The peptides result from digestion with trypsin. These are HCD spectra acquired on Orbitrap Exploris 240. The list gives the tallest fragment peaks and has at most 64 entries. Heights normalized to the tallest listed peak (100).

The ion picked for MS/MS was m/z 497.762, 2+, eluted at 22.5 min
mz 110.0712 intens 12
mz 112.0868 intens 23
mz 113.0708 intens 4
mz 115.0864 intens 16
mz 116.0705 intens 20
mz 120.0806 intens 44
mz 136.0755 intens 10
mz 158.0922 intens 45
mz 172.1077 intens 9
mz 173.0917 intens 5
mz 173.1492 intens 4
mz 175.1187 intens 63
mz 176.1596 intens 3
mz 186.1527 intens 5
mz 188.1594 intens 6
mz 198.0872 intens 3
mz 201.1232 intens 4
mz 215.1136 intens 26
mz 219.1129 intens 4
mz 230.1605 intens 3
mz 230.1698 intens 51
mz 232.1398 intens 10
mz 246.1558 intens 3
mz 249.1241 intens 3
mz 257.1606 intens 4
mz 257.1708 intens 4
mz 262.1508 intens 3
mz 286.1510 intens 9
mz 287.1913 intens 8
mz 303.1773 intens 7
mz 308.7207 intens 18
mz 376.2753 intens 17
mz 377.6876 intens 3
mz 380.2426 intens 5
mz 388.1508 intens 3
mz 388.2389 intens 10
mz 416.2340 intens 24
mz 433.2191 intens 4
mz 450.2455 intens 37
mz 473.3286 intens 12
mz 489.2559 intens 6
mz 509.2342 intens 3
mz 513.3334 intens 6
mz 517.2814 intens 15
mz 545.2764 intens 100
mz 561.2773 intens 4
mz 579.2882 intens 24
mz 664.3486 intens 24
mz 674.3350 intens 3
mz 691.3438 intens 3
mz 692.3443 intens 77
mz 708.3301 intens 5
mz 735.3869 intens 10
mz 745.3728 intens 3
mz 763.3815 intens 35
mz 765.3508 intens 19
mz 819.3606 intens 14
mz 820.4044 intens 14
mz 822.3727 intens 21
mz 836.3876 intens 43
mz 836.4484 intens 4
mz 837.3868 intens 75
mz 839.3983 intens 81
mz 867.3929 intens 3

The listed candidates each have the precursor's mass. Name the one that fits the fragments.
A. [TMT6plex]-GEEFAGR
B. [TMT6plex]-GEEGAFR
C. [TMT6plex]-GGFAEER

A, that is, [TMT6plex]-GEEFAGR.

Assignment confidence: 99%
Labelled peaks: b3 at 545.28 | b4 at 692.34 | y1 at 175.12 | intact tag at 230.17 | y1-17 at 158.09 | immonium F at 120.08 | y4 at 450.25 | b5 at 763.38 | y2-17 at 215.11 | b2 at 416.23 | a4 at 664.35 | y5 at 579.29 | immonium R-17 at 112.09 | a3 at 517.28 | b6 at 820.40 | a2 at 388.24 | y2 at 232.14 | a5 at 735.39 | y3-17 at 286.15 | b1 at 287.19 | y3 at 303.18 | y6 at 708.33 | y4-17 at 433.22 | y5-18 at 561.28 | int. FA at 219.11 | b4-18 at 674.34 | b5-18 at 745.37